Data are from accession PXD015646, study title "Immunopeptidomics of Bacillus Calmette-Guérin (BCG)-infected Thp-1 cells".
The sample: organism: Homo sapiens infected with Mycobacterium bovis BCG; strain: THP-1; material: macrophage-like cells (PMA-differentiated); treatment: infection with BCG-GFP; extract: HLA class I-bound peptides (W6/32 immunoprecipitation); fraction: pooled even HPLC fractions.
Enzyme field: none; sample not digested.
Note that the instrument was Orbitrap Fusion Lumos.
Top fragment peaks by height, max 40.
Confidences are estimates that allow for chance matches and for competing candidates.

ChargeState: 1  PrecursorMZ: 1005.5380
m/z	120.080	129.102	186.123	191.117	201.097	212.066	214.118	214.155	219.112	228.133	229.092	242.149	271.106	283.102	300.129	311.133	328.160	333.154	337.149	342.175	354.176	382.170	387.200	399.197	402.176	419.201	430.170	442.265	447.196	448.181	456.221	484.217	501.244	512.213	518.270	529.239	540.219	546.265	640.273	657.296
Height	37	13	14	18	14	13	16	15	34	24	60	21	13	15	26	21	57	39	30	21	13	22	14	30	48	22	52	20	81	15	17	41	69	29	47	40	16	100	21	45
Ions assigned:
b_2	219.112
b_3	333.154
b_4	447.196
b_5	546.265
y_4-H2O	442.265
b_4-NH3	430.170
b_5-NH3	529.239
b_6-NH3	657.296
a_2	191.117
a_4	419.201
a_5	518.270
ANN internal	300.129
NNV internal	328.160
NVQ internal	342.175
ANNV internal	399.197
NNVQ internal	456.221
F immonium	120.080
Matches: {"FANNVQLSL": "95%"}
PTMs: none
Formula: C45H72N12O14
Theoretical neutral mass: 1004.5291 Da
Precursor error: +1.6 ppm
Backbone bonds with an ion: 4 of 8
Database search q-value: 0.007
Precursor neutral mass: 1004.531 Da
Residues whose order the peaks leave open: F1-A2, Q6-L9